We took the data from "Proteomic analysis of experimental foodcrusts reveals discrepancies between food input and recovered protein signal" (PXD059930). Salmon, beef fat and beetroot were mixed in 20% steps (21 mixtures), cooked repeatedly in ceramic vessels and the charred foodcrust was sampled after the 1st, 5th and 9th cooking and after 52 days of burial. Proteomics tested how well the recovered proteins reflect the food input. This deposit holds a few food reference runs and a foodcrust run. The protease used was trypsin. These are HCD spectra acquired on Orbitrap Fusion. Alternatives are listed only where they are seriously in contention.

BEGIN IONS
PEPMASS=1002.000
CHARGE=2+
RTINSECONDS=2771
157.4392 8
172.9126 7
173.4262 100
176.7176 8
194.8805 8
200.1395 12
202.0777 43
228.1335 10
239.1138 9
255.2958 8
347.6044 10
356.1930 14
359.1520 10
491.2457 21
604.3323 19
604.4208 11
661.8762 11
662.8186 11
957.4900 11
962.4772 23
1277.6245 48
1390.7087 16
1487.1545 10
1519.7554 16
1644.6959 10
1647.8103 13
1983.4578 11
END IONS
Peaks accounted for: a2 = 200.1395, b2 = 228.1335, b3 = 356.1930, y5 = 491.2457, y6 = 604.3323, y9 = 962.4772, y12 = 1277.6245, y13 = 1390.7087, y14 = 1519.7554, y15 = 1647.8103
Plausible peptides: {"NLQQEISDLTEQIGETGK": "90%"}
Monoisotopic mass: 2001.9855 Da
Bonds covered: 8 of 17
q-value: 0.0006
Order not shown by the fragments: N1-L2, S7-L9, T10-Q12, G14-K18